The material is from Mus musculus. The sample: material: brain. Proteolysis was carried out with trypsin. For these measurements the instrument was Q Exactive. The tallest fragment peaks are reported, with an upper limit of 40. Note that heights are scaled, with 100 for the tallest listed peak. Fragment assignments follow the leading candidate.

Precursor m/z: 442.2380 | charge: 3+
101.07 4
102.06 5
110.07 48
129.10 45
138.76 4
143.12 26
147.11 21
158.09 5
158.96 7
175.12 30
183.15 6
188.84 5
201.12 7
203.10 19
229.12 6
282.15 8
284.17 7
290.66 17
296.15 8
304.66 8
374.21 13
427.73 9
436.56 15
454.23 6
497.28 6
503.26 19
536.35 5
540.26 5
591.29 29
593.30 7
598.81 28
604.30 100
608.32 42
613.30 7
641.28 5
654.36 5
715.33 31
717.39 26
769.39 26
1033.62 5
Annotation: 175.12 [y1], 374.21 [y3], 503.26 [y4], 604.30 [y5], 717.39 [y6], 427.73 [y7 2+], 598.81 [y10 2+], 608.32 [b5], 304.66 [b5 2+], 158.09 [y1-NH3], 540.26 [y9-H2O 2+], 454.23 [b4-NH3], 591.29 [b5-NH3], 296.15 [b5-NH3 2+], 436.56 [precursor-NH3 3+], 201.12 [int(VE-CO)], 229.12 [int(VE)], 101.07 [Imm-Q], 102.06 [Imm-E], 110.07 [Imm-H]
Best candidate: KVENHITEAQR - 99%
Modifications: none
Elemental formula: C55H93N19O19
Calculated mass: 1323.6895 Da
Mass error: +2.0 ppm
Cleavages seen: 7 of 10
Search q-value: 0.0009
Source protein: ATP-binding cassette subfamily G member 4 (Abcg4, Q91WA9)
Location: 39-49
Measured neutral mass: 1323.692 Da
Order not fixed by the main ion series: V2-N4, A9-Q10